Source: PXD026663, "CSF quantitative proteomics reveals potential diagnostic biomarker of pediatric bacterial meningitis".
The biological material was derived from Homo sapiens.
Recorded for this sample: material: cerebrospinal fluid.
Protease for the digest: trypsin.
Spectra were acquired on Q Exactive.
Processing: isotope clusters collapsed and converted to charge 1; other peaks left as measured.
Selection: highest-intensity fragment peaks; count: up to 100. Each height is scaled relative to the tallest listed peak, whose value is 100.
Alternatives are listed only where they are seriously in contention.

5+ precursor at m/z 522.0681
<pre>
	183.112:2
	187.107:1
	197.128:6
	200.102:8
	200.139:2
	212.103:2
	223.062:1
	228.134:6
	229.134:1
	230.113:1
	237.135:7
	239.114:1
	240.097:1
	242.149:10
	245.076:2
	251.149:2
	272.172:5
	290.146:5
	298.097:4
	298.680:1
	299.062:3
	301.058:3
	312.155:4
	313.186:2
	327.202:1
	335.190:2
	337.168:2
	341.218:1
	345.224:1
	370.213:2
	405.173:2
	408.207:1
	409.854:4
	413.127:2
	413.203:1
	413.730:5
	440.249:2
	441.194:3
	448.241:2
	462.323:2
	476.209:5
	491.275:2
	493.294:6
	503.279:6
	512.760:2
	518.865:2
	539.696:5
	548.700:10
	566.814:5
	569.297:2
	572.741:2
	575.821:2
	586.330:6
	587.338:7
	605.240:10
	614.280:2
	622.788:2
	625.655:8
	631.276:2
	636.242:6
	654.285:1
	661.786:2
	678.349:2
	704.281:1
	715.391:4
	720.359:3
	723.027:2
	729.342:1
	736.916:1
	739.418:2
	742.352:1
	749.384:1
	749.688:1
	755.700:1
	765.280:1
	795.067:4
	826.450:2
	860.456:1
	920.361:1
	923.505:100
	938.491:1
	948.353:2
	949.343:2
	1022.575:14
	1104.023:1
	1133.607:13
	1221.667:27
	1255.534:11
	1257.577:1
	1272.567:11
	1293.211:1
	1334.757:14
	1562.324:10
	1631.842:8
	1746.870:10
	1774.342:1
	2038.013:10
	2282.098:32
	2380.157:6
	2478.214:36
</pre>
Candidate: KPVDEYKDC[Carbamidomethyl]HLAQVPSH[Carbamidomethyl]TVVAR
Assignment confidence: 0.70
Alternatives: other [0.30]
Precursor neutral mass: 2605.304 Da
Peak identities:
internal PV: 197.128
internal AQ: 200.102
internal QV-CO: 200.139
internal QV: 228.134
internal DE: 245.076
internal HL: 251.149
internal C[Carbamidomethyl]H: 298.097
internal PVD: 312.155
internal LAQ: 313.186
y(3): 345.224
y(6) 2+: 370.213
internal DC[Carbamidomethyl]H: 413.127
y(7) 2+: 413.730
b(4): 440.249
y(13) 3+: 491.275
y(9)-NH3 2+: 503.279
y(10)-H2O 2+: 566.814
b(5): 569.297
y(10) 2+: 575.821
y(16) 3+: 625.655
y(18) 3+: 723.027
y(6): 739.418
y(7): 826.450
b(7): 860.456
y(8): 923.505
y(9): 1022.575
y(10)-NH3: 1133.607
y(11): 1221.667
b(10)-NH3: 1255.534
b(10): 1272.567
y(12): 1334.757
y(14): 1631.842
y(15): 1746.870
y(17): 2038.013
y(19): 2282.098
y(21): 2478.214